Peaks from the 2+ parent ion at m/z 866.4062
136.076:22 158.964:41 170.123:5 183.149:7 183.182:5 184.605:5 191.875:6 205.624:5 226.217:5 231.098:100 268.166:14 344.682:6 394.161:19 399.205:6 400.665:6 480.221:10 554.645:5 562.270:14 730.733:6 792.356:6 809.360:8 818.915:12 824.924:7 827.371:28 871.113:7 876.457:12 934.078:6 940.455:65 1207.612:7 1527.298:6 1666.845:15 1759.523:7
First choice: HDNIM(ox)TVIPIGMYPD - probable, 90%
Molecular formula: C76H118N18O24S2
Monoisotopic mass: 1730.8008 Da
Share of listed intensity explained: 66%
Bonds covered: 6 of 14
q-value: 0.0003
Protein: 40-residue YVTN family beta-propeller repeat protein (NVIE_012200, A0A060HIV7)
Location: 359-373
Organism: Nitrososphaera viennensis
Assigned peaks: 231.10 [y2], 940.46 [b8], 827.37 [b7], 136.08 [immonium Y], 394.16 [y3], 268.17 [internal PIG], 562.27 [internal PIGMY], 876.46 [b8-CH4SO], 480.22 [b4], 809.36 [b7-H2O], 1207.61 [b11], 399.21 [internal PIGM], 792.36 [y7]

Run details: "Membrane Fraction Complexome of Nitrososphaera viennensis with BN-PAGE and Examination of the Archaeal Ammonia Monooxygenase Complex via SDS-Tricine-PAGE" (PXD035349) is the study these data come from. The sample analysed here came from Nitrososphaera viennensis EN76. Conditions of this sample: strain: EN76; material: membrane fraction; medium: freshwater medium with ammonium chloride and pyruvate; setting: continuous bioreactor culture; extract: n-dodecyl-beta-D-maltoside solubilised membrane proteins, gel bands. Digestion enzyme: trypsin. Instrument of acquisition: Q Exactive HF. Fragment m/z values are singly charged equivalents where a charge could be assigned, and as recorded otherwise.